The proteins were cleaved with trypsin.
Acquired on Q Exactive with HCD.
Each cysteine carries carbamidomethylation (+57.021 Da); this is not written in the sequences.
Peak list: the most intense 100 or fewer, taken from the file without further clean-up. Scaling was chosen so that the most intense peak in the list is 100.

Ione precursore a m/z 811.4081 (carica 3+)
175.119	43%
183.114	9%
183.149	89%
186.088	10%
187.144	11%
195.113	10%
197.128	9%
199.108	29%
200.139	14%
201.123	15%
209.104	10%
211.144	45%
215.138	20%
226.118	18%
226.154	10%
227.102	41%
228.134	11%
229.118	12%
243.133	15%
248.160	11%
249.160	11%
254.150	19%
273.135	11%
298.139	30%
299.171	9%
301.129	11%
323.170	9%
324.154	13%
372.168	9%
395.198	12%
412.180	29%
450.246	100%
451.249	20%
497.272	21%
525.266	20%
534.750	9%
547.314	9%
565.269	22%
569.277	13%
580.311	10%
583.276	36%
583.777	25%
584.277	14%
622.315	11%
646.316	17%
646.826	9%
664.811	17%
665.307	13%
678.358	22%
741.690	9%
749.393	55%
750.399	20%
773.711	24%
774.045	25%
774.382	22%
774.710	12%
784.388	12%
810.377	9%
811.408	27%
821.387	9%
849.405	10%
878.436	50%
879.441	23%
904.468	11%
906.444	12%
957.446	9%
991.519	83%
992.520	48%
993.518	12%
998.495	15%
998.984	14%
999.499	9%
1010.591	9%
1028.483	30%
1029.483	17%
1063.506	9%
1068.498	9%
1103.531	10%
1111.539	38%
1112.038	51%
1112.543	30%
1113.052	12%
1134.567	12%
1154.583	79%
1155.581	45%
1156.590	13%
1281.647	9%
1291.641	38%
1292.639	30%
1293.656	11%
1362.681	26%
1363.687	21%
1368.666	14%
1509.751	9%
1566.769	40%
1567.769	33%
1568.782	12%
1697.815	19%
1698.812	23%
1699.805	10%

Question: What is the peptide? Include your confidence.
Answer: LPPEANLMGFAHYLEALDFQR
Probability correct: 99%
Alternatives: none

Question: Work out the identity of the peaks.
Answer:
175.119: y(1)
183.149: a(2)
186.088: internal AN
195.113: internal PP
199.108: internal PE-CO
200.139: internal NL-CO
201.123: internal LD-CO
209.104: internal AH
211.144: b(2)
215.138: internal LE-CO
227.102: internal PE
228.134: internal NL
229.118: internal LD
243.133: internal LE
273.135: internal HY-CO
298.139: internal PEA
299.171: internal ANL
301.129: internal HY
324.154: internal PPE
372.168: internal AHY
412.180: internal PEAN
450.246: y(3)
451.249: y(3) iso1
525.266: internal PEANL
565.269: y(4)
569.277: y(9)-NH3++
622.315: b(6)
678.358: y(5)
749.393: y(6)
750.399: y(6) iso1
773.711: y(20)+++
774.045: y(20)+++ iso1
774.382: y(20)+++ iso2
774.710: y(20)+++ iso3
811.408: p+++
849.405: y(14)++
878.436: y(7)
879.441: y(7) iso1
906.444: b(9)-NH3
991.519: y(8)
992.520: y(8) iso1
993.518: y(8) iso2
998.495: y(17)++
1111.539: y(19)++
1112.038: y(19)++ iso1
1112.543: y(19)++ iso2
1113.052: y(19)++ iso3
1154.583: y(9)
1155.581: y(9) iso1
1156.590: y(9) iso2
1291.641: y(10)
1292.639: y(10) iso1
1362.681: y(11)
1363.687: y(11) iso1
1509.751: y(12)
1566.769: y(13)
1567.769: y(13) iso1
1568.782: y(13) iso2
1697.815: y(14)
1698.812: y(14) iso1
1699.805: y(14) iso2